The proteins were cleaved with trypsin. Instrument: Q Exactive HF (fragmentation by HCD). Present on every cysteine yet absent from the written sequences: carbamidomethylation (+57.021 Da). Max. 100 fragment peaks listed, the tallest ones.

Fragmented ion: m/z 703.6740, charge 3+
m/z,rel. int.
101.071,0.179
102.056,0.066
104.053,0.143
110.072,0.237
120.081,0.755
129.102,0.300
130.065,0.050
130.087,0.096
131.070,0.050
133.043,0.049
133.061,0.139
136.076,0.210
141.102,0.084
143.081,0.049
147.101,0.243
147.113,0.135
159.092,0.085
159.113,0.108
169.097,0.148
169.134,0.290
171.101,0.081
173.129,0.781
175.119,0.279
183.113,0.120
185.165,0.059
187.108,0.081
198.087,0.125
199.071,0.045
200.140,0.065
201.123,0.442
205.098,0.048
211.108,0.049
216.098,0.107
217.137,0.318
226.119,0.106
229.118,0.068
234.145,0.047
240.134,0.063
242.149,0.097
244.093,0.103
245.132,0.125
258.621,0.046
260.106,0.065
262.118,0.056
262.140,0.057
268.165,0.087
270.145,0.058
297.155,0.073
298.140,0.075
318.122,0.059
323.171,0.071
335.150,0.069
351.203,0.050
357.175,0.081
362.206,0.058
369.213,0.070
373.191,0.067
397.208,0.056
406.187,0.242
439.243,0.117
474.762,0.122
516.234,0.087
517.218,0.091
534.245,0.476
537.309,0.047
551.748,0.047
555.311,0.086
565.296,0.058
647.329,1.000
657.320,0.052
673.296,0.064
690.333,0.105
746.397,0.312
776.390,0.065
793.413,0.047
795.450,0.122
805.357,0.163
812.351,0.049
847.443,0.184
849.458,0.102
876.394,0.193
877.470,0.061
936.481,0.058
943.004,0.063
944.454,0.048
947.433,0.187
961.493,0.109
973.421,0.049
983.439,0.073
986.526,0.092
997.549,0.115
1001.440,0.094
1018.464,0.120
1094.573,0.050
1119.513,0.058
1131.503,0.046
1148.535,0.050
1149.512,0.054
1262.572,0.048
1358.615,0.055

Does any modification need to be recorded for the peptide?
Negative.

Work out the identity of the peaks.
175.119,y1+ +R
335.150,y2+ +C
406.187,y3+ +A
534.245,y4+ +Q
647.329,y5+ +L
746.397,y6+ +V
847.443,y7+ +T
961.493,y8+ +N
245.132,b2+ +LM
373.191,b3+ +Q
657.320,b5+ +FH
1262.572,b10+
318.122,y2-NH3+
516.234,y4-H2O+
517.218,y4-NH3+
944.454,y8-NH3+
983.439,b8-H2O+
1131.503,b9-NH3+
217.137,a2+
101.071,Q immonium
104.053,M immonium
110.072,H immonium
120.081,F immonium
133.043,C(cam) immonium

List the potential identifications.
#1 LMQFHQDTFNTVLQACR (prob. 99%)

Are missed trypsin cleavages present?
No, none.